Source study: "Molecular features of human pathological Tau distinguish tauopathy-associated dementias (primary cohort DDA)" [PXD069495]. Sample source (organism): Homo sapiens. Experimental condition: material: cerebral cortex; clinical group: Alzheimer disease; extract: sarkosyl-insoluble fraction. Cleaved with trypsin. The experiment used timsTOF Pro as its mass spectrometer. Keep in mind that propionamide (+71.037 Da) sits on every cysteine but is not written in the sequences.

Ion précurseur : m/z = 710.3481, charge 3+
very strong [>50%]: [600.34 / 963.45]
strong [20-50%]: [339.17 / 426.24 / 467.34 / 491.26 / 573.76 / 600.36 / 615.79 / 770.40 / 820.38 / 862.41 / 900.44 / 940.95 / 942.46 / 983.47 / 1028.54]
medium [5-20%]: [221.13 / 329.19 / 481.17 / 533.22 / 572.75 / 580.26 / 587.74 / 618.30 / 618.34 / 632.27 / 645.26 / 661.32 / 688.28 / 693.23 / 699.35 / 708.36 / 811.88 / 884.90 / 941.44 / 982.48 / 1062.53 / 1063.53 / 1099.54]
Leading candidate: TFLETSTDTAVTN[+0.9840]EWEKR - 80%
Precursor neutral mass: 2128.022 Da
Peak assignments:
- a2, 221.13
- b4, 491.26
- y4, 618.34
- b6-H2O, 661.32
- y6, 862.41
- y16 2+, 940.95
- y7, 963.45
- y8, 1062.53